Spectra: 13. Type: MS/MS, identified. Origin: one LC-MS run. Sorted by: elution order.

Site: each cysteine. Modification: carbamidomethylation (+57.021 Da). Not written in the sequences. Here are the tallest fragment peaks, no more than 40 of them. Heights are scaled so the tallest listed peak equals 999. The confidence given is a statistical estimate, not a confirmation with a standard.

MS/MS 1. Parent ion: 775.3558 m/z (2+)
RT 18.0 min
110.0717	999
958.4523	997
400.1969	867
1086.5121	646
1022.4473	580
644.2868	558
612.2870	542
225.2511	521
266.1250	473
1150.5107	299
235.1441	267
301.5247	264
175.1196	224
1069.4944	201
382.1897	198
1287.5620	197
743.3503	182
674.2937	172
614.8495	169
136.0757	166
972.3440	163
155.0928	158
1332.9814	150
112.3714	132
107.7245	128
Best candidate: YVHQGQVCM[+15.9949]AANR
ID confidence: 90%
Chemical formula: C63H100N22O20S2
Mass error: +2.9 ppm
Bonds covered: 4 of 12
Organism: Streptomyces peucetius
Order taken from the database: Y1-V2, G5-N12
What each peak is: 175.1196 (y1); 1022.4473 (y9); 1150.5107 (y10); 1287.5620 (y11); 644.2868 (y11²⁺); 400.1969 (b3); 958.4523 (y9-CH4SO); 1086.5121 (y10-CH4SO); 612.2870 (y11-CH4SO²⁺); 382.1897 (b3-H2O); 235.1441 (a2); 743.3503 (p-CH4SO²⁺); 266.1250 (int. HQ); 110.0717 (H immonium); 136.0757 (Y immonium)

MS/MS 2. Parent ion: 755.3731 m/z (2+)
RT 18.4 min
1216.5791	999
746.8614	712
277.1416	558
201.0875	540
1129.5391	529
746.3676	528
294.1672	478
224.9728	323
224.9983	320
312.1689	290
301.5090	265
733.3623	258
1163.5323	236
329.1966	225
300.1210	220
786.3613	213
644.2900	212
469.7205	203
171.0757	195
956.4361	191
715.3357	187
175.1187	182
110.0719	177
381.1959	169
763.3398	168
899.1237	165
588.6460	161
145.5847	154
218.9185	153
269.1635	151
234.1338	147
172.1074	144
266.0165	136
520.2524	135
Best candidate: HRSPGSIGGCATPGR
ID confidence: 90%
Chemical formula: C60H100N24O20S
Mass error: +3.3 ppm
Bonds covered: 4 of 14
Organism: Streptomyces peucetius
Order taken from the database: H1-R2, P4-T12, P13-G14
What each peak is: 175.1187 (y1); 329.1966 (y3); 1129.5391 (y12); 1216.5791 (y13); 294.1672 (b2); 381.1959 (b3); 312.1689 (y3-NH3); 644.2900 (y6-NH3); 277.1416 (b2-NH3); 1163.5323 (b12-H2O); 746.3676 (p-H2O²⁺); 746.8614 (p-NH3²⁺); 110.0719 (H immonium)

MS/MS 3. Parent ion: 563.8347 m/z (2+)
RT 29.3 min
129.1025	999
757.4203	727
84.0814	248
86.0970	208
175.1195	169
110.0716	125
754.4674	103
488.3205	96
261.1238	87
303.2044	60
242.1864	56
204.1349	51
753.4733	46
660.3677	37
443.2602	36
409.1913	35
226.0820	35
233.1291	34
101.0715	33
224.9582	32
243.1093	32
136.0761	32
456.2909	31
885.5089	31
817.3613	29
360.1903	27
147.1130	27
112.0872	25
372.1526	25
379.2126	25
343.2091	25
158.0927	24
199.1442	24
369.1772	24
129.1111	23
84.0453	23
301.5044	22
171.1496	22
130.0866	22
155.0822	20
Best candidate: AGLKPGDVITR
ID confidence: 99%
Chemical formula: C49H87N15O15
Mass error: +3.8 ppm
Bonds covered: 5 of 10
Order taken from the database: A1-L3, G6-D7, V8-T10
What each peak is: 175.1195 (y1); 488.3205 (y4); 660.3677 (y6); 757.4203 (y7); 379.2126 (y7²⁺); 885.5089 (y8); 443.2602 (y8²⁺); 158.0927 (y1-NH3); 101.0715 (a2); 369.1772 (int. PGDV); 84.0814 (K-NH3 immonium); 86.0970 (L/I immonium); 112.0872 (R-NH3 immonium)

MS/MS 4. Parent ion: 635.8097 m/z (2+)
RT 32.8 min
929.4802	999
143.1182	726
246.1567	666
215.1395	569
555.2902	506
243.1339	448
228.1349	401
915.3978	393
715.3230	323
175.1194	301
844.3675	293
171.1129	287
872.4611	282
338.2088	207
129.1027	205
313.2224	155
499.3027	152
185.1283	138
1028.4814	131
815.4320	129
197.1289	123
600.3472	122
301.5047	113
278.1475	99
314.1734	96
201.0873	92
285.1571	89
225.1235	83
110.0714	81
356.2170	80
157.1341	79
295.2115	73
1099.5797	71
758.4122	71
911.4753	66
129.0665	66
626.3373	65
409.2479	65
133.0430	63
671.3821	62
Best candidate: ELLAECPPDAR
ID confidence: 99%
Chemical formula: C53H87N15O19S
Mass error: +2.0 ppm
Bonds covered: 7 of 10
Organism: Streptomyces peucetius
Order taken from the database: E1-L2, P7-D9
What each peak is: 175.1194 (y1); 246.1567 (y2); 555.2902 (y5); 278.1475 (y5²⁺); 715.3230 (y6); 844.3675 (y7); 915.3978 (y8); 1028.4814 (y9); 243.1339 (b2); 356.2170 (b3); 225.1235 (b2-H2O); 338.2088 (b3-H2O); 409.2479 (b4-H2O); 215.1395 (a2); 157.1341 (int. LA-CO); 185.1283 (int. LA); 201.0873 (int. AE); 314.1734 (int. LAE); 133.0430 (C(cam) immonium)
Another precursor seems to contribute: GIGIGGGSATGPVAR [z=2] - 171.1129 (b2); 228.1349 (b3); 499.3027 (y5); 600.3472 (y6); 671.3821 (y7); 758.4122 (y8); 815.4320 (y9); 872.4611 (y10); 929.4802 (y11); 1099.5797 (y13)

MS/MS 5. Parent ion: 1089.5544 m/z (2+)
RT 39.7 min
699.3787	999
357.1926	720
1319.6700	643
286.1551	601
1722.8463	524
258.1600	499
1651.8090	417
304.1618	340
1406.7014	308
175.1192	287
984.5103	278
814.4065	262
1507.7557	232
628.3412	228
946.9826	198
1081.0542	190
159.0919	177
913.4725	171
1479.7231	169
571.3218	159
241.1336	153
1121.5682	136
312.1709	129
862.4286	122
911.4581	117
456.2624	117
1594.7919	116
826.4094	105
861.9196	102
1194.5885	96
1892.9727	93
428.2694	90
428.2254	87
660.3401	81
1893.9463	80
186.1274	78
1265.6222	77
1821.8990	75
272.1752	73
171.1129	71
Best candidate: WVAVAGSTSPTHAVDAGPGLER
ID confidence: 99%
Chemical formula: C95H148N28O31
Mass error: +3.5 ppm
Bonds covered: 17 of 21
Order taken from the database: W1-V2, P10-T11, P18-L20
What each peak is: 175.1192 (y1); 304.1618 (y2); 571.3218 (y5); 628.3412 (y6); 699.3787 (y7); 814.4065 (y8); 913.4725 (y9); 984.5103 (y10); 1121.5682 (y11); 1319.6700 (y13); 660.3401 (y13²⁺); 1406.7014 (y14); 1507.7557 (y15); 1594.7919 (y16); 1651.8090 (y17); 826.4094 (y17²⁺); 1722.8463 (y18); 861.9196 (y18²⁺); 1821.8990 (y19); 911.4581 (y19²⁺); 946.9826 (y20²⁺); 286.1551 (b2); 357.1926 (b3); 456.2624 (b4); 1194.5885 (b12); 1265.6222 (b13); 1479.7231 (b15); 258.1600 (a2); 428.2694 (a4); 171.1129 (int. VA); 159.0919 (W immonium); 862.4286 (y18²⁺ iso1)

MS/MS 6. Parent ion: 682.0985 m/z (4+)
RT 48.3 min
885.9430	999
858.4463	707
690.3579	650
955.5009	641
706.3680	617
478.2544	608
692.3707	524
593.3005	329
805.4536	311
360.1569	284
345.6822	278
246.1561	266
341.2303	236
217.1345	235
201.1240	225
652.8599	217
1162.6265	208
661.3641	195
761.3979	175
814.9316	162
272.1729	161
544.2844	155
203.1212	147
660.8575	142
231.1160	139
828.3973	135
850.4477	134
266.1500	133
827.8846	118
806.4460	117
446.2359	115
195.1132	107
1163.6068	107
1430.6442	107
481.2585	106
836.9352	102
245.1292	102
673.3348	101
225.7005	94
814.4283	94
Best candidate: LARPFPTARPSGCPFDPPAPFAEAR
ID confidence: 90%
Chemical formula: C124H185N35O33S
Mass error: +2.0 ppm
Bonds covered: 9 of 24
Organism: Streptomyces peucetius
Order taken from the database: L1-R3, P4-C13, P14-D16, A22-E23, A24-R25
What each peak is: 246.1561 (y2); 446.2359 (y4); 593.3005 (y5); 690.3579 (y6); 345.6822 (y6²⁺); 761.3979 (y7); 858.4463 (y8); 955.5009 (y9); 478.2544 (y9²⁺); 341.2303 (b3); 706.3680 (b13²⁺); 885.9430 (b16²⁺); 673.3348 (y6-NH3); 195.1132 (int. PP); 217.1345 (int. PF-CO); 245.1292 (int. PF); 266.1500 (int. PPA); 360.1569 (int. PFD)

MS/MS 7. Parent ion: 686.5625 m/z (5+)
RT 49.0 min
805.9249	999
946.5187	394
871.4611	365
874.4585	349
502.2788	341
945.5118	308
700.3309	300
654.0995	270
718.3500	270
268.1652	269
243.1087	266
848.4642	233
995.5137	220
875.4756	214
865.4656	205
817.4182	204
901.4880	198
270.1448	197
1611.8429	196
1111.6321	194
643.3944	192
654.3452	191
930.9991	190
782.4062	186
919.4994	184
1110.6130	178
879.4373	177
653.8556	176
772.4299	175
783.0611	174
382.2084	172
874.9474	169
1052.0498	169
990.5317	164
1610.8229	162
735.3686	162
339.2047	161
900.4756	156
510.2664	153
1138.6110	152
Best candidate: LMGETSVVPAVNQIELHPQLQQSGVRDFHAK
ID confidence: 90%
Chemical formula: C150H242N44O46S
Mass error: +2.6 ppm
Bonds covered: 9 of 30
Order taken from the database: L1-V7, P9-V11, N12-Q13, P18-D27, F28-K31
What each peak is: 502.2788 (y4); 1610.8229 (y14); 805.9249 (y14²⁺); 874.4585 (y15²⁺); 930.9991 (y16²⁺); 995.5137 (y17²⁺); 1052.0498 (y18²⁺); 782.4062 (y20³⁺); 871.4611 (y23³⁺); 718.3500 (b7); 817.4182 (b8); 700.3309 (b7-H2O); 268.1652 (int. VPA); 339.2047 (int. PQL); 382.2084 (int. PAVN); 510.2664 (int. PAVNQ)

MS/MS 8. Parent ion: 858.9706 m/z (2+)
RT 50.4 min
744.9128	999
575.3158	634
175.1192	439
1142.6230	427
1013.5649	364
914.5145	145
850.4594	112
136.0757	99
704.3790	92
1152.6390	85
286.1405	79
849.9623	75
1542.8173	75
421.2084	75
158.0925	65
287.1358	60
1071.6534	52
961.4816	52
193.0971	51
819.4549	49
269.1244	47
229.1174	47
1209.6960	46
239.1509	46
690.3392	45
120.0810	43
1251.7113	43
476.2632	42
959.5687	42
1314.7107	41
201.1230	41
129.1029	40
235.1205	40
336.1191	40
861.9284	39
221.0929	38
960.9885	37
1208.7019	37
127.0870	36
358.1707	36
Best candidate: LDGYVRPLLDISAER
ID confidence: 99%
Chemical formula: C76H125N21O24
Mass error: +3.5 ppm
Bonds covered: 7 of 14
Organism: Streptomyces peucetius
Order taken from the database: L1-D2, Y4-R6, P7-L8, I11-E14
What each peak is: 175.1192 (y1); 575.3158 (y5); 690.3392 (y6); 1013.5649 (y9); 744.9128 (y13²⁺); 229.1174 (b2); 286.1405 (b3); 704.3790 (b6); 914.5145 (b8); 1142.6230 (b10); 1542.8173 (b14); 158.0925 (y1-NH3); 287.1358 (y2-NH3); 358.1707 (y3-NH3); 1152.6390 (y10-NH3); 1251.7113 (y11-NH3); 201.1230 (a2); 849.9623 (p-H2O²⁺); 850.4594 (p-NH3²⁺); 193.0971 (int. GY-CO); 221.0929 (int. GY); 336.1191 (int. DGY); 476.2632 (int. GYVR); 136.0757 (Y immonium)

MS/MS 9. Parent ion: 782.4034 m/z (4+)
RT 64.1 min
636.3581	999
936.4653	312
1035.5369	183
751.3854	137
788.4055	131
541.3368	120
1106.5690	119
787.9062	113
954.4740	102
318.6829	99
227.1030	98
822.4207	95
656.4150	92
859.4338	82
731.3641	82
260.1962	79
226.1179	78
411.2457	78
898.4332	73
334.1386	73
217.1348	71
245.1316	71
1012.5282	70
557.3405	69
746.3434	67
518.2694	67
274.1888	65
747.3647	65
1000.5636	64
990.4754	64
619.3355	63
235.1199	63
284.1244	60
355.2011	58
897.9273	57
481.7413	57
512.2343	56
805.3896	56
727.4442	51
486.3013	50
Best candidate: LPEGVEPHPFPVGFAFGELAVNADPQHVR
ID confidence: 90%
Chemical formula: C145H212N38O40
Mass error: +3.9 ppm
Bonds covered: 12 of 28
Order taken from the database: L1-H8, P9-F10, P11-A15, F16-E18, P25-Q26, V28-R29
What each peak is: 274.1888 (y2); 411.2457 (y3); 636.3581 (y5); 318.6829 (y5²⁺); 751.3854 (y6); 822.4207 (y7); 936.4653 (y8); 1035.5369 (y9); 518.2694 (y9²⁺); 1106.5690 (y10); 1012.5282 (y19²⁺); 859.4338 (b8); 787.9062 (b15²⁺); 954.4740 (b18²⁺); 619.3355 (y5-NH3); 805.3896 (y7-NH3); 226.1179 (int. PQ); 227.1030 (int. PE); 235.1199 (int. PH); 284.1244 (int. PEG); 334.1386 (int. FGE); 512.2343 (int. PEGVE); 788.4055 (b15²⁺ iso1)

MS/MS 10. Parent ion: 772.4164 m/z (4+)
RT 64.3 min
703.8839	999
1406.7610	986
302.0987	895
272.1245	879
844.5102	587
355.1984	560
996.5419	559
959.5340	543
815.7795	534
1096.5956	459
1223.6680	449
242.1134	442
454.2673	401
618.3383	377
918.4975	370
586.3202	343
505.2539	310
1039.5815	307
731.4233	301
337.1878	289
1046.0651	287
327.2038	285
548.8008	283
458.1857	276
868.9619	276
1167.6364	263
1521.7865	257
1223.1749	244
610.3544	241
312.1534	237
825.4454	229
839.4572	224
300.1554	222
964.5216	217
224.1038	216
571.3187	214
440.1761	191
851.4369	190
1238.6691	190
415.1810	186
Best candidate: GVDADIAPGSLVGVVSKDPAAAHDLLLCLGR
ID confidence: 99%
Chemical formula: C134H224N38O43S
Mass error: +4.4 ppm
Bonds covered: 19 of 30
Order taken from the database: G1-D3, A4-D5, P8-L11, G13-V14, P19-A20, C28-R31
What each peak is: 505.2539 (y4); 618.3383 (y5); 731.4233 (y6); 844.5102 (y7); 959.5340 (y8); 1096.5956 (y9); 548.8008 (y9²⁺); 1167.6364 (y10); 1238.6691 (y11); 1406.7610 (y13); 703.8839 (y13²⁺); 1521.7865 (y14); 825.4454 (y15²⁺); 868.9619 (y16²⁺); 918.4975 (y17²⁺); 996.5419 (y19²⁺); 1046.0651 (y20²⁺); 1223.1749 (y24²⁺); 815.7795 (y24³⁺); 839.4572 (y25³⁺); 272.1245 (b3); 458.1857 (b5); 440.1761 (b5-H2O); 224.1038 (int. PGS-H2O); 242.1134 (int. PGS); 300.1554 (int. ADI); 302.0987 (int. DAD); 355.1984 (int. PGSL); 415.1810 (int. DADI); 454.2673 (int. PGSLV); 1223.6680 (y24²⁺ iso1)

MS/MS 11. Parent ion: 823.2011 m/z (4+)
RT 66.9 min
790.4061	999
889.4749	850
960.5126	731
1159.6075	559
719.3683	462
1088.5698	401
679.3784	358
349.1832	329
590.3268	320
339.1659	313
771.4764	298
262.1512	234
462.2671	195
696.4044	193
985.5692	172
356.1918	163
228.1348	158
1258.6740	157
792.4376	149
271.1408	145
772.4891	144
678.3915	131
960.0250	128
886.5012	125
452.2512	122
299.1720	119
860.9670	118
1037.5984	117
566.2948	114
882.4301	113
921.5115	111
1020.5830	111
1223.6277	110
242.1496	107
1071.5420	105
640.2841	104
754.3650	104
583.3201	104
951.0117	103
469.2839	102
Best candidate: QVQLNILEVKNPEVDAQLVAQAVAEQLSSR
ID confidence: 99%
Chemical formula: C142H241N41O48
Mass error: +2.3 ppm
Bonds covered: 17 of 29
Organism: Streptomyces peucetius
Order taken from the database: Q1-V2, L4-N5, L7-V9, K10-Q17, S29-R30
What each peak is: 262.1512 (y2); 349.1832 (y3); 462.2671 (y4); 590.3268 (y5); 719.3683 (y6); 790.4061 (y7); 889.4749 (y8); 960.5126 (y9); 1088.5698 (y10); 1159.6075 (y11); 1258.6740 (y12); 228.1348 (b2); 356.1918 (b3); 583.3201 (b5); 696.4044 (b6); 1037.5984 (b9); 960.0250 (b17²⁺); 1071.5420 (y10-NH3); 339.1659 (b3-NH3); 452.2512 (b4-NH3); 566.2948 (b5-NH3); 678.3915 (b6-H2O); 679.3784 (b6-NH3); 921.5115 (b8-NH3); 951.0117 (b17-H2O²⁺); 242.1496 (int. QL); 271.1408 (int. AQA); 299.1720 (int. VAQ)

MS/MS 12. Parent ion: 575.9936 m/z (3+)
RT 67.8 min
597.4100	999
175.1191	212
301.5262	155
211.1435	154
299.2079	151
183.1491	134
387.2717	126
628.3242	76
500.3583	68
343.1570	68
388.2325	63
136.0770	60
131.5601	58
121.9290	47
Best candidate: ATLNDLLDCIPLLVR
ID confidence: 90%
Chemical formula: C76H132N20O23S
Mass error: +5.5 ppm
Bonds covered: 5 of 14
Order taken from the database: A1-L6, L7-I10, L13-V14
What each peak is: 175.1191 (y1); 387.2717 (y3); 500.3583 (y4); 597.4100 (y5); 299.2079 (y5²⁺); 628.3242 (b6); 183.1491 (int. IP-CO); 211.1435 (int. IP)

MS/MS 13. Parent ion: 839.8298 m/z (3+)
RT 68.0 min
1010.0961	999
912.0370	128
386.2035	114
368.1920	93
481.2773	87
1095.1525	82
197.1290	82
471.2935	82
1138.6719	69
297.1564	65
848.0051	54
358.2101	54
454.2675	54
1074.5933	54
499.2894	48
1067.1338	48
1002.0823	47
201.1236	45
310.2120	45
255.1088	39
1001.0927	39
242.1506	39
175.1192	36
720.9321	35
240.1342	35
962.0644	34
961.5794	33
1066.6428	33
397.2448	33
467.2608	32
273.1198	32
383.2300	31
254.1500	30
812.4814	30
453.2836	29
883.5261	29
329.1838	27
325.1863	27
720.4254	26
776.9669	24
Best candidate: GALSGLPVGAAALGVLGAAGSVLGINRR
ID confidence: 90%
Chemical formula: C110H193N35O32
Mass error: +5.0 ppm
Bonds covered: 12 of 27
Order taken from the database: G1-L3, G14-R27
What each peak is: 175.1192 (y1); 720.4254 (y15²⁺); 776.9669 (y16²⁺); 812.4814 (y17²⁺); 848.0051 (y18²⁺); 883.5261 (y19²⁺); 912.0370 (y20²⁺); 961.5794 (y21²⁺); 1010.0961 (y22²⁺); 1066.6428 (y23²⁺); 1095.1525 (y24²⁺); 1138.6719 (y25²⁺); 242.1506 (b3); 329.1838 (b4); 386.2035 (b5); 499.2894 (b6); 1001.0927 (y22-H2O²⁺); 368.1920 (b5-H2O); 481.2773 (b6-H2O); 358.2101 (a5); 471.2935 (a6); 197.1290 (int. PV); 201.1236 (int. LS); 254.1500 (int. PVG); 310.2120 (int. LPV); 325.1863 (int. PVGA); 467.2608 (int. PVGAAA); 720.9321 (y15²⁺ iso1)

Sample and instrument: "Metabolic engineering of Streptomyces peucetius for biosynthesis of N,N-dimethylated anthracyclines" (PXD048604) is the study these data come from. The sample under study is from Streptomyces peucetius subsp. caesius. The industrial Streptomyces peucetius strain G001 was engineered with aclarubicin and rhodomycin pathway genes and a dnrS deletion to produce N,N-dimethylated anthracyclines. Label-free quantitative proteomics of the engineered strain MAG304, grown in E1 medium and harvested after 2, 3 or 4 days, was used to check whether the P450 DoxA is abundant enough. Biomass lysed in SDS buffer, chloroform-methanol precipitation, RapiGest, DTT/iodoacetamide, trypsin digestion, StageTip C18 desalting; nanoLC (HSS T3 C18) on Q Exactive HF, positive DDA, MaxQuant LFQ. Proteins were digested with trypsin. Precursors were fragmented using HCD; instrument: Q Exactive HF.